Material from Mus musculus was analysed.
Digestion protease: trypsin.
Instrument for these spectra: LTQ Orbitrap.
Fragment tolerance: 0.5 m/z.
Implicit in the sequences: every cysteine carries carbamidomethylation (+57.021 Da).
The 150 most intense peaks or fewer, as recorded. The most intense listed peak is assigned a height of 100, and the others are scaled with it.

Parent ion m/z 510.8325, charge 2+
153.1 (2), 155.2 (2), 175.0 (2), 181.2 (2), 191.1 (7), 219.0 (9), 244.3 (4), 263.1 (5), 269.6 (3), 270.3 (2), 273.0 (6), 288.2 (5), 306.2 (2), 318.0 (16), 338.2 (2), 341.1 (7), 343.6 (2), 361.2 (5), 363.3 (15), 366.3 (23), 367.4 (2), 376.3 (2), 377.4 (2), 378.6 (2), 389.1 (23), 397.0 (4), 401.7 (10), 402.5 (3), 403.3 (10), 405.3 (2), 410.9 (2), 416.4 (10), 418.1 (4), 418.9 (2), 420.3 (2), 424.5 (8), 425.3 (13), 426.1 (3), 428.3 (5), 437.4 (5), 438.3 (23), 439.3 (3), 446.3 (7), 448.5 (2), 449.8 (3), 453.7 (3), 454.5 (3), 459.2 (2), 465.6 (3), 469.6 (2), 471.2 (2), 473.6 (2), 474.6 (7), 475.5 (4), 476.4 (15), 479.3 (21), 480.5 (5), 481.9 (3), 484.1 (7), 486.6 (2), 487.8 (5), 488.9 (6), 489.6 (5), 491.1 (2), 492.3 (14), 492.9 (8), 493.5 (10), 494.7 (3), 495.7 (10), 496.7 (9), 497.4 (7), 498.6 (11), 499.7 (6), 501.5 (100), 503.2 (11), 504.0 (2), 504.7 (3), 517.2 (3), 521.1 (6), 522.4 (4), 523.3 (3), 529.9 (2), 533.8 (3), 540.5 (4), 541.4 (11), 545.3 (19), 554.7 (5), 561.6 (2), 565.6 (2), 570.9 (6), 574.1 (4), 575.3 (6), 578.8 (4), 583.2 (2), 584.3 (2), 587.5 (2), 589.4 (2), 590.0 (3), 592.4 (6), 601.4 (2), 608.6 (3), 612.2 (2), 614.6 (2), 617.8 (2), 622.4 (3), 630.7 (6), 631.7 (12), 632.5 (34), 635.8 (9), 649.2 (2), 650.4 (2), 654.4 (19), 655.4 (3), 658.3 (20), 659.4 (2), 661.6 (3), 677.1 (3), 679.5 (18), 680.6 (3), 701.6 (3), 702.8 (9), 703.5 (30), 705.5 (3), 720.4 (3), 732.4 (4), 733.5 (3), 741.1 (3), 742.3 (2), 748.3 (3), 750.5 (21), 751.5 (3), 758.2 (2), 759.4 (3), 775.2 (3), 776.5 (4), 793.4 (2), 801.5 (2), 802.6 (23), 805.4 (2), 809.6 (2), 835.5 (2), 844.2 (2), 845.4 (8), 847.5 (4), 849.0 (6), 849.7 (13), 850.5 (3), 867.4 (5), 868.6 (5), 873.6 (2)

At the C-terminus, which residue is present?
K = lysine.

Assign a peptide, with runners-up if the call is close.
AFVAGVLPLK[Label:13C(6)] [very strong, 99%]

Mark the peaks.
ion	m/z
y3	363.3
y4	476.4
y6	632.5
y7	703.5
y8	802.6
b2	219.0
b4	389.1
b5	446.3
b6	545.3
b7	658.3
a2	191.1
a4	361.2
precursor-H2O 2+	501.5
b7 isotope	659.4

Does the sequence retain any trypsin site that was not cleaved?
Zero missed sites.